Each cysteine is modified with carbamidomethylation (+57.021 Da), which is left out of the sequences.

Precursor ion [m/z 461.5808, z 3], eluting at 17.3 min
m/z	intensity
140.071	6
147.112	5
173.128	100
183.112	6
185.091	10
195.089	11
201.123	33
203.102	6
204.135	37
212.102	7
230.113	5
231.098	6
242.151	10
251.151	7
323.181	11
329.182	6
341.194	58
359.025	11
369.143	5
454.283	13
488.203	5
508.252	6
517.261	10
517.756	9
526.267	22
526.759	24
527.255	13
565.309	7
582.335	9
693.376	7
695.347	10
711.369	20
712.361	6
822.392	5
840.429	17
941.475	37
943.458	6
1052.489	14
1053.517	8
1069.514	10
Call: ISIQTEEQIHGK
Certainty: secure
Theoretical neutral mass: 1381.7201 Da; Precursor error: +0.3 ppm; Intensity explained: 83%; Bonds covered: 10 of 11; Taxon: Homo sapiens; Measured neutral mass: 1381.721 Da; Specificity: one end was not made by the enzyme; Order not shown by the fragments: I1-S2
Peak identities:
mz,ion
173.128,a2
341.194,y3
941.475,y8
204.135,y2
201.123,b2
526.759,y9-NH3²⁺
526.267,y9-H2O²⁺
711.369,y6
840.429,y7
1052.489,y9-NH3
454.283,y4
323.181,y3-H2O
195.089,int(HG)
1069.514,y9
242.151,int(IQ)
582.335,y5
212.102,int(QT-H2O)
693.376,y6-H2O
251.151,int(IH)
565.309,y5-NH3
203.102,int(TE-CO)
183.112,b2-H2O
329.182,int(SIQ)
508.252,int(EQIH)
231.098,int(TE)
230.113,int(QT)
147.112,y1

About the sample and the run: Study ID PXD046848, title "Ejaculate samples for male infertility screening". Sample source (organism): Homo sapiens. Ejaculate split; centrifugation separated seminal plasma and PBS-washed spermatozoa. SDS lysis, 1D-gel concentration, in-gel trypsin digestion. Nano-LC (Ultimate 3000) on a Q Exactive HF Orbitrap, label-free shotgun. Sample details: material: seminal plasma; clinical group: healthy normozoospermic fertile. Digest: trypsin. Measured on Q Exactive HF.